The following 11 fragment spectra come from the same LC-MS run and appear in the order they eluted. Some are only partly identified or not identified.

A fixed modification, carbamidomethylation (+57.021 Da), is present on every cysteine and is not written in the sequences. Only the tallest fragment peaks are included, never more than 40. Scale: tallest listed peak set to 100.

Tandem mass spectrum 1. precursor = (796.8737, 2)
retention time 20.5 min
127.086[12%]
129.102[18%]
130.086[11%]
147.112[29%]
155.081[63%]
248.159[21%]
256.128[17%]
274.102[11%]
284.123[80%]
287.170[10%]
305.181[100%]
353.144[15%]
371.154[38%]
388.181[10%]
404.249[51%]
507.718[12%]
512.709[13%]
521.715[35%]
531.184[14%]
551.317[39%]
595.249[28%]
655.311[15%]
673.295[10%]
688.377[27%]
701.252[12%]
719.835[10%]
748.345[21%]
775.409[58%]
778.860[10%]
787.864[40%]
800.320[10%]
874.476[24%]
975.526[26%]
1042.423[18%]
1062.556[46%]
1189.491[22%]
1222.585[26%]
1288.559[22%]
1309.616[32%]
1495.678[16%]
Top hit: PGESCSTVSHFVGTK
Confidence: 99%
Modified residues: only the fixed ones
Mass error: +1.8 ppm
Source protein: Prostate and testis expressed protein 4 (Pate4, Q09098)
Ions assigned:
y1	147.112
y2	248.159
y3	305.181
y4	404.249
y5	551.317
y6	688.377
y7	775.409
y8	874.476
y9	975.526
y10	1062.556
y11	1222.585
y12	1309.616
y12 2+	655.311
y13 2+	719.835
y14	1495.678
y14 2+	748.345
b2	155.081
b3	284.123
b4	371.154
b5	531.184
b10	1042.423
b10 2+	521.715
b11	1189.491
b11 2+	595.249
b12	1288.559
b13 2+	673.295
y1-H2O	129.102
y1-NH3	130.086
y3-H2O	287.170
b4-H2O	353.144
b7-H2O	701.252
b8-H2O	800.320
b10-H2O 2+	512.709
a2	127.086
a3	256.128
prec-H2O 2+	787.864
int(GES)	274.102

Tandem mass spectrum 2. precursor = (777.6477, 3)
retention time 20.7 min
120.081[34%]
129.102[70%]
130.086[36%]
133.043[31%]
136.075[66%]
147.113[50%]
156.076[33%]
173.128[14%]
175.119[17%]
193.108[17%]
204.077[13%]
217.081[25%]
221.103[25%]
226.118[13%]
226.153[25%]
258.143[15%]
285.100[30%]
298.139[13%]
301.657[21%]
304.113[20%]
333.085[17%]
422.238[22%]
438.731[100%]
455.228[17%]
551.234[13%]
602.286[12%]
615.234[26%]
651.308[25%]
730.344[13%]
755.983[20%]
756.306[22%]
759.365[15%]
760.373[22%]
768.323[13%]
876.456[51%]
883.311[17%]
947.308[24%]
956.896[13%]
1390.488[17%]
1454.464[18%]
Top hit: HM[Oxidation]CGLCGDYNDDPKNDFQK picked at isotope +1
Confidence: 90%
Modified residues: oxidation on M2
Source protein: Mucin-2 (Fcgbpl1, E9PVG8)
Ions assigned:
y1	147.113
y3	422.238
y5	651.308
y7	876.456
y7 2+	438.731
b2	285.100
b5	615.234
b8	947.308
b12	1454.464
y1-H2O	129.102
y1-NH3	130.086
y2-NH3	258.143
b2-CH4SO	221.103
b5-CH4SO	551.234
b8-CH4SO	883.311
prec-CH4SO 3+	755.983
int(PK)	226.153
int(CGD)	333.085
int(PKNDFQ)	730.344
imm(F)	120.081
imm(C(cam))	133.043
imm(Y)	136.075

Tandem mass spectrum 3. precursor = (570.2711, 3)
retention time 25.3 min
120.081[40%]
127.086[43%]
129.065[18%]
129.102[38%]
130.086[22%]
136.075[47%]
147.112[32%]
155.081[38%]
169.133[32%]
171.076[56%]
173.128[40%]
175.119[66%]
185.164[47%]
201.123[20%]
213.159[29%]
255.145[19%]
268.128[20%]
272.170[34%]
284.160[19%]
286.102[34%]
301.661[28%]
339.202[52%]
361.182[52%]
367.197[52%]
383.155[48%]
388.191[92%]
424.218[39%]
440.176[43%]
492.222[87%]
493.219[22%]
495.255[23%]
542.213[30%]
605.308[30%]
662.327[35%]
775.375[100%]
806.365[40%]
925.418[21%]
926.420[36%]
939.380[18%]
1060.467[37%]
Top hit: GAP[Oxidation]GPVGPP[Oxidation]GDP[Oxidation]GLMGER
Confidence: 65%
Ions assigned:
y1	175.119
y3	361.182
y4	492.222
y5	605.308
y6	662.327
y7	775.375
y7 2+	388.191
y10	1060.467
b2	129.065
b6	495.255
int(P[Oxidation]GP)	268.128
int(P[Oxidation]GL)	284.160
int(P[Oxidation]GD)	286.102
int(P[Oxidation]GPV)	367.197
int(PP[Oxidation]GD)	383.155
int(P[Oxidation]GPVG)	424.218

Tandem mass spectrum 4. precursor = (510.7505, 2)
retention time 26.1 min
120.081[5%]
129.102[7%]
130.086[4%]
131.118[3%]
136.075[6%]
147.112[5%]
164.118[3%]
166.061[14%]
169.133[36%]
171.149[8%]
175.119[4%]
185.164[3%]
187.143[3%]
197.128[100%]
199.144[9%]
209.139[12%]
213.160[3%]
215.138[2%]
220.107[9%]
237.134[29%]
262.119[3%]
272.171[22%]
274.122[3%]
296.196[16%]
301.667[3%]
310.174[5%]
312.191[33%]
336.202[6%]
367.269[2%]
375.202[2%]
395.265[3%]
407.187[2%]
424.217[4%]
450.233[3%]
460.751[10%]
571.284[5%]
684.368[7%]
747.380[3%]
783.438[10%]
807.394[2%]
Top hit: unknown

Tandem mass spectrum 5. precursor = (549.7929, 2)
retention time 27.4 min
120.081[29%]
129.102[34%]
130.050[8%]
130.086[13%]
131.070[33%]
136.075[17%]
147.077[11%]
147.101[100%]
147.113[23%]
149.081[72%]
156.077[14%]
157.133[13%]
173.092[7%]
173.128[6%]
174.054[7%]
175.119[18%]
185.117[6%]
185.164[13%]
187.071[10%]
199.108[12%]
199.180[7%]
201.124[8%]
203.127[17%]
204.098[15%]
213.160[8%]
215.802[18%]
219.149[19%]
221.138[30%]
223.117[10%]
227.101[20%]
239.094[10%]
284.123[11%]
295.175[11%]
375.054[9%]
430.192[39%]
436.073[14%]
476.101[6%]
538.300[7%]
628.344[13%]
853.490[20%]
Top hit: VLNASAIPEGQ
Confidence: 85%
Modified residues: none
Mass error: -0.4 ppm
Termini: one end was not made by the enzyme
Ions assigned:
y1	147.077
y2	204.098
y4	430.192
b2	213.160
y1-NH3	130.050
y2-NH3	187.071
b6-H2O	538.300
a2	185.164

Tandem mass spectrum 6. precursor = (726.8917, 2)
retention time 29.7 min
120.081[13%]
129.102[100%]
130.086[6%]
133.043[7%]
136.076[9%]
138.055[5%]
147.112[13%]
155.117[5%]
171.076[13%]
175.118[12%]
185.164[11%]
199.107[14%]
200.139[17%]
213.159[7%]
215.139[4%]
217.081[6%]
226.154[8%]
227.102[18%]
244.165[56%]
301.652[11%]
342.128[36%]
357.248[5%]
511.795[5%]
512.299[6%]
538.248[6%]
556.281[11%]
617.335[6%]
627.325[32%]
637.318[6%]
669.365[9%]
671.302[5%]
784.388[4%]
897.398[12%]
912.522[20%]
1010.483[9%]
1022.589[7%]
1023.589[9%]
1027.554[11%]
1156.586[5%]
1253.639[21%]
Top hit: AKPEDPVVMEIPK
Confidence: 99%
Modified residues: none
Mass error: -0.4 ppm
Source protein: Aldo-keto reductase family 1 member B7 (Akr1b7, P21300)
Termini: one end was not made by the enzyme
Ions assigned:
y1	147.112
y2	244.165
y3	357.248
y5	617.335
y8	912.522
y9	1027.554
y10	1156.586
y11	1253.639
y11 2+	627.325
b2	200.139
y1-H2O	129.102
y1-NH3	130.086
y2-H2O	226.154
int(PED)	342.128
int(PEDPV)	538.248
int(PVVME)	556.281
int(PEDPVV)	637.318
int(PVVMEI)	669.365

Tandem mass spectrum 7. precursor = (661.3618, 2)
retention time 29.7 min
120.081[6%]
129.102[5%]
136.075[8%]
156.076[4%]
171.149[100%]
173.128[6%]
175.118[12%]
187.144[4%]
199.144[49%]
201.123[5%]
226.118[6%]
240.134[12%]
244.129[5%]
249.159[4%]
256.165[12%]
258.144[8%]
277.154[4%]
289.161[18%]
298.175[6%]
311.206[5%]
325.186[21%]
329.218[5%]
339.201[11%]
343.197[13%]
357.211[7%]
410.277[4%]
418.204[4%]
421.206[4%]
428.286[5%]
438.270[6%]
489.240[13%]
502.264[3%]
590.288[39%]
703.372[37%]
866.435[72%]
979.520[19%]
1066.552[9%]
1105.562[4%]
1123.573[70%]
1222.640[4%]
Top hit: VVGSIYITAENR
Confidence: 99%
Modified residues: none
Mass error: +4.0 ppm
Source protein: Mucin-2 (Fcgbpl1, E9PVG8)
Termini: one end was not made by the enzyme
Ions assigned:
y1	175.118
y2	289.161
y3	418.204
y4	489.240
y5	590.288
y6	703.372
y7	866.435
y8	979.520
y9	1066.552
y10	1123.573
y11	1222.640
b2	199.144
b3	256.165
b4	343.197
y10-H2O	1105.562
b4-H2O	325.186
b5-H2O	438.270
a2	171.149
int(SI-CO)	173.128
int(SI)	201.123
int(VGS-H2O)	226.118
int(GSI-H2O)	240.134
int(VGS)	244.129
int(IY-CO)	249.159
int(GSI)	258.144
int(IY)	277.154
int(VGSI)	357.211
int(GSIY)	421.206
imm(Y)	136.075

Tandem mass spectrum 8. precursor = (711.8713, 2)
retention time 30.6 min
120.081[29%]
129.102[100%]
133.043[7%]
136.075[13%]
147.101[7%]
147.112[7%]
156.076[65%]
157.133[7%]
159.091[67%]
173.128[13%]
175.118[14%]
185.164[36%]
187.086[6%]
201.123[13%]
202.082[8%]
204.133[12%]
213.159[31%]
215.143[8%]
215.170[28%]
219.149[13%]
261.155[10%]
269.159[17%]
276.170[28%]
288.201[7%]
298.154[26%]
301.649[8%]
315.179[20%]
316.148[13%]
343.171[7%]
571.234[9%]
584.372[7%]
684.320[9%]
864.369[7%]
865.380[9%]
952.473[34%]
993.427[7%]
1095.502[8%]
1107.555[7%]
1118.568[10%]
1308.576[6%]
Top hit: GVWKPETNEILH
Confidence: 50%
Ions assigned:
y1	156.076
y2	269.159
y8	952.473
b3	343.171
a2	129.102
a3	315.179
int(PETNE)	571.234
int(PETNEI)	684.320
imm(W)	159.091

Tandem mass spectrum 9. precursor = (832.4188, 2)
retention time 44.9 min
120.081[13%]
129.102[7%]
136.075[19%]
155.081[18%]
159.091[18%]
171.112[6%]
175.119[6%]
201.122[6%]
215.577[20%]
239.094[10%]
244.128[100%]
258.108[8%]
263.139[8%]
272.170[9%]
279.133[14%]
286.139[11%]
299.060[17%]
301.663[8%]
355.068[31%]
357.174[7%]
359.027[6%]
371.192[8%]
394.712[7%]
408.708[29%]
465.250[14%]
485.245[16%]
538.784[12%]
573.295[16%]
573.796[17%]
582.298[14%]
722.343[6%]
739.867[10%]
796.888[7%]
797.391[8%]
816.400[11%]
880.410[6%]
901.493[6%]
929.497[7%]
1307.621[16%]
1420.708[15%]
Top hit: VADALASAAGHLDDLPGA
Confidence: 85%
Modified residues: none
Mass error: +1.0 ppm
Source protein: Hemoglobin subunit alpha (Hba, P01942)
Termini: one end was not made by the enzyme
Ions assigned:
y3	244.128
b2	171.112
b3	286.139
b4	357.174
b14	1307.621
b15	1420.708
int(ADA)	258.108
int(ADAL)	371.192

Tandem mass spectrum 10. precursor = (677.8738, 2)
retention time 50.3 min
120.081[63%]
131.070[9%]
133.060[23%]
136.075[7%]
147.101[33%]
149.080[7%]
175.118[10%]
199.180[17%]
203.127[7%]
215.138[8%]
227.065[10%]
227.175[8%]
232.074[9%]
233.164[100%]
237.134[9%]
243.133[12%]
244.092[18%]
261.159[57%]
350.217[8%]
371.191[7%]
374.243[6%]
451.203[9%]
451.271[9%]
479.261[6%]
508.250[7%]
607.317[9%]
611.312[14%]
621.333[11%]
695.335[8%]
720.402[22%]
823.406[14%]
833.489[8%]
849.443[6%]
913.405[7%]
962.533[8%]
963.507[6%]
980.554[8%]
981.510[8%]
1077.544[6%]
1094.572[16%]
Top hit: LFLEQIHVLEN
Confidence: 99%
Modified residues: none
Mass error: +2.8 ppm
Termini: one end was not made by the enzyme
Ions assigned:
y1	133.060
y5	611.312
y9	1094.572
y10 2+	621.333
b2	261.159
b3	374.243
b8	980.554
y2-H2O	244.092
a2	233.164
int(LE-CO)	215.138
int(HV)	237.134
int(LE)	243.133
int(IHV)	350.217
int(LEQ)	371.191
int(HVLE)	479.261
int(EQIH)	508.250
imm(F)	120.081

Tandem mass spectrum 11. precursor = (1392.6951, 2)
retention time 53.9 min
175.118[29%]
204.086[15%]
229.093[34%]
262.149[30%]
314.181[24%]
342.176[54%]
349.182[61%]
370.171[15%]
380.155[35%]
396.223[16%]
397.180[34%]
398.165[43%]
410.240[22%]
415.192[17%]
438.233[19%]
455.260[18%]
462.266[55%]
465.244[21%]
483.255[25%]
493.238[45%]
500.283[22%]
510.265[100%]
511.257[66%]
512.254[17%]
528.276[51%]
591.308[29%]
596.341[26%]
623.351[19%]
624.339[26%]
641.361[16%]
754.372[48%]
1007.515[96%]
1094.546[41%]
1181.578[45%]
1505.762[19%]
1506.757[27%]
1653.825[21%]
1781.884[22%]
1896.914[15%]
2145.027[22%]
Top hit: SVGGNLITFDGAFNPISSPGVYELSSR
Confidence: 99%
Modified residues: none
Mass error: -0.4 ppm
Source protein: Mucin-2 (Fcgbpl1, E9PVG8)
Termini: one end was not made by the enzyme
Ions assigned:
y1	175.118
y2	262.149
y3	349.182
y4	462.266
y5	591.308
y6	754.372
y9	1007.515
y10	1094.546
y11	1181.578
y14	1505.762
b5	415.192
b6	528.276
b7	641.361
b5-H2O	397.180
b5-NH3	398.165
b6-H2O	510.265
b7-H2O	623.351
b7-NH3	624.339
a6	500.283
int(GGN)	229.093
int(GGNL)	342.176
y14 isotope	1506.757

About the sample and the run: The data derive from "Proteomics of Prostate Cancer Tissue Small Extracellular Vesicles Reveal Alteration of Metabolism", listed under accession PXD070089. The sample material stems from Mus musculus. The sample: material: prostate tissue small extracellular vesicles; extract: ultracentrifugation with iodixanol density cushion. Enzymatic digestion was performed using trypsin. Mass spectrometer: Q Exactive HF. Fragmentation method: HCD.